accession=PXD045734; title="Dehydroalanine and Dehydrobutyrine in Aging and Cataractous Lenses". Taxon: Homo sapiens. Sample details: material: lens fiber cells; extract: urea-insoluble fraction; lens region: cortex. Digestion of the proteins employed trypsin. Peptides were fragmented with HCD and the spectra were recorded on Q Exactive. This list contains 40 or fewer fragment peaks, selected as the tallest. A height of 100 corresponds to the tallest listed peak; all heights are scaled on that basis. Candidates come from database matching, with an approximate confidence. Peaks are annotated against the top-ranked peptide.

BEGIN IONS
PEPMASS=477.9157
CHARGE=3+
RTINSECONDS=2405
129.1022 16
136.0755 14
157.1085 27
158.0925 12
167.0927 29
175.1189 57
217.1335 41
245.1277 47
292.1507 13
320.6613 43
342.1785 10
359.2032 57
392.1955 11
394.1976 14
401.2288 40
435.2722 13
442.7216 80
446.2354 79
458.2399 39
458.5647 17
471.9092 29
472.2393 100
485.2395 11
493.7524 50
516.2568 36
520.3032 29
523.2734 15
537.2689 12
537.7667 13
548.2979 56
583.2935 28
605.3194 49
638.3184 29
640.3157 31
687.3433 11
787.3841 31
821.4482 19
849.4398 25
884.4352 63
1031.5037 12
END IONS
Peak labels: 175.1189 [y1] | 359.2032 [y3] | 446.2354 [y4] | 640.3157 [y5] | 320.6613 [y5++] | 787.3841 [y6] | 394.1976 [y6++] | 884.4352 [y7] | 442.7216 [y7++] | 1031.5037 [y8] | 516.2568 [y8++] | 638.3184 [y10++] | 401.2288 [b3] | 548.2979 [b4] | 493.7524 [b7++] | 537.2689 [b8++] | 157.1085 [y1-H2O] | 158.0925 [y1-NH3] | 342.1785 [y3-NH3] | 485.2395 [b7-NH3++] | 520.3032 [a4] | 471.9092 [p-H2O+++] | 472.2393 [p-NH3+++] | 217.1335 [int PF-CO] | 245.1277 [int PF] | 392.1955 [int PFF] | 537.7667 [b8++ isotope]
Top candidate: RPFFPFH[Carbamidomethyl]SPSR
Match probability: 0.55
Neutral mass: 1430.725 Da